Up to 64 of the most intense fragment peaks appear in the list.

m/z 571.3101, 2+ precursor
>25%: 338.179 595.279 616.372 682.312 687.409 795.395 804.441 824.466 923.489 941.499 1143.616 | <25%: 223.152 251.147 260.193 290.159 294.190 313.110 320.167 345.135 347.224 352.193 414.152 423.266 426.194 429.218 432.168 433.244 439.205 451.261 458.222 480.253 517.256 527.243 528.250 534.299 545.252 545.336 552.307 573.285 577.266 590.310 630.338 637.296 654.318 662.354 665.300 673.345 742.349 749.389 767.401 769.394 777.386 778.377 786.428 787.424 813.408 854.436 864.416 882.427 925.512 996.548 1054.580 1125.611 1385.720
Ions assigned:
260.193,y2+
347.224,y3+
590.310,y5+
804.441,y7+
941.499,y8+
1054.580,y9+
338.179,b3+
451.261,b4+
552.307,b5+
795.395,b7+
882.427,b8+
573.285,y5-NH3+
673.345,y6-H2O+
786.428,y7-H2O+
787.424,y7-NH3+
923.489,y8-H2O+
320.167,b3-H2O+
433.244,b4-H2O+
534.299,b5-H2O+
662.354,b6-H2O+
777.386,b7-H2O+
778.377,b7-NH3+
864.416,b8-H2O+
423.266,a4+
767.401,a7+
223.152,int IH-CO
251.147,int IH
345.135,int TQD
352.193,int HLT
432.168,int TQDS
458.222,int LTQD
480.253,int HLTQ
Candidates:
#1 SIHLTQDSLK (confidence 0.99)
Modifications: none
Elemental formula: C49H84N14O17
Theoretical neutral mass: 1140.6139 Da
Mass error: -7.2 ppm
Intensity explained: 61%
Protein match: Zona pellucida-binding protein 1 (Zpbp, Q62522)
Position in protein: 52-61
Neutral mass: 1140.606 Da
Order taken from the database: Q6-D7, L9-K10

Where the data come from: Derived from Mus musculus. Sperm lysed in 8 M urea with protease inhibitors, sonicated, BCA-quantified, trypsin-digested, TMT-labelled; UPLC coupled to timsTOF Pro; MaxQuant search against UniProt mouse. Sample conditions: material: sperm from caudal epididymis; time: 8 weeks old; multiplexed genotypes: Tmem232 knockout and wild type. The proteins were cleaved with trypsin. Measured on timsTOF Pro. The software merged each recognised isotope cluster into one peak at charge 1.